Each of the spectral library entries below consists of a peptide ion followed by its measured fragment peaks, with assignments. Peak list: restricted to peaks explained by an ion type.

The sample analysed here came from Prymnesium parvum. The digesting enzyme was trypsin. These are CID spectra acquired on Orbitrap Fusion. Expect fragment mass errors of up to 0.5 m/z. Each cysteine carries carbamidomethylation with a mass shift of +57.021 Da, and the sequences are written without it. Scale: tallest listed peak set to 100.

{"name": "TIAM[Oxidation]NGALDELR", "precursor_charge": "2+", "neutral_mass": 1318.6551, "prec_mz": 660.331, "peak_mz": [215.18,286.27,417.16,433.18,532.34,553.29,645.41,651.33,716.34,773.49,887.38,1034.52,1105.56], "RelativeIntensity": [14,13,12,10,38,100,49,66,31,37,17,13,73], "ann": ["b2","b3","y3","b4","y4","y10²⁺","y5","p-H2O²⁺","y6","y7","y8","y9","y10"]}
Est. probability: 99%

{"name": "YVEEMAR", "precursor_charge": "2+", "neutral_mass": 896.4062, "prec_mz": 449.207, "peak_mz": [175.15,235.17,246.17,263.14,377.22,392.20,440.23,506.28,521.23,635.29,734.33], "RelativeIntensity": [3,53,3,37,3,5,20,9,2,100,3], "ann": ["y1","a2","y2","b2","y3","b3","p-H2O²⁺","y4","b4","y5","y6"]}
Est. probability: 99%

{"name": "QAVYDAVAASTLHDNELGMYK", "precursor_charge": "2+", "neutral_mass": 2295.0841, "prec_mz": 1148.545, "peak_mz": [498.32,559.25,560.22,611.40,631.32,632.15,648.33,730.28,731.25,747.30,801.38,854.51,855.45,860.90,872.37,958.39,969.41,1106.40,1107.51,1139.49,1219.65,1220.60,1310.73,1320.60,1321.62,1407.64,1408.60,1424.64,1478.66,1479.73,1549.74,1550.71,1648.84,1649.88,1719.71,1720.70,1968.98], "RelativeIntensity": [13,8,17,18,29,9,15,23,13,13,27,28,10,28,21,12,20,71,15,34,26,19,8,28,20,64,32,12,66,35,100,46,20,13,11,9,10], "ann": ["y4","b5-H2O","b5-NH3","y5","b6-NH3","b6-NH3 iso1","b6","b7-NH3","b7-NH3 iso1","b7","b8-NH3","y7","y7 iso1","y16²⁺","b9-NH3","b10-H2O","y8","y9","y9 iso1","p-H2O²⁺","y10","y10 iso1","b13-NH3","y11","y11 iso1","y12","y12 iso1","b14-H2O","y13","y13 iso1","y14","y14 iso1","y15","y15 iso1","y16","y16 iso1","b19-H2O"]}
Est. probability: 99%

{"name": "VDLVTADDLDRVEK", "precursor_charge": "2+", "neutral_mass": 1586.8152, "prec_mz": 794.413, "peak_mz": [328.26,530.95,531.37,581.35,686.38,687.39,759.42,785.36,811.43,829.50,857.54,874.58,989.57,1060.61,1161.65,1213.61,1441.72], "RelativeIntensity": [22,10,43,18,27,100,50,57,13,19,28,19,18,36,71,15,17], "ann": ["b3","y9²⁺","y4","b6-H2O","a7","y12²⁺","y6","p-H2O²⁺","b8-H2O","b8","y7-NH3","y7","y8","y9","y10","b11","b13"]}
Est. probability: 99%

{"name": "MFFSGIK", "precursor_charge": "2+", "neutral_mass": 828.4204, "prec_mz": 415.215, "peak_mz": [251.12,279.10,317.23,387.25,404.30,406.10,426.12,551.34,683.37,698.43], "RelativeIntensity": [55,40,2,4,5,22,3,100,4,59], "ann": ["a2","b2","y3","y4-NH3","y4","p-H2O²⁺","b3","y5","b6","y6"]}
Est. probability: 99%

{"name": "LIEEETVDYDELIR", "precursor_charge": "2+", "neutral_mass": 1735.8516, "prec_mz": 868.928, "peak_mz": [288.23,356.23,401.31,485.17,530.35,586.36,614.23,645.42,697.36,715.43,716.44,755.81,796.40,797.43,808.48,809.43,814.44,815.39,859.97,923.47,924.44,929.47,1022.54,1023.58,1074.62,1092.60,1123.62,1124.62,1207.48,1252.60,1253.66,1336.52,1381.62,1382.71,1510.59,1562.78,1563.81], "RelativeIntensity": [5,4,5,5,12,3,9,22,6,14,3,6,34,8,24,9,16,4,8,100,34,10,33,11,4,3,38,14,6,12,7,4,12,7,6,4,5], "ann": ["y2","b3","y3","b4","y4","a5","b5","y5","b6-H2O","b6","b6 iso1","y12²⁺","b7-H2O","b7-H2O iso1","y6","y6 iso1","b7","b7 iso1","p-H2O²⁺","y7","y7 iso1","b8","y8","y8 iso1","b9-H2O","b9","y9","y9 iso1","b10","y10","y10 iso1","b11","y11","y11 iso1","y12","b13","b13 iso1"]}
Est. probability: 99%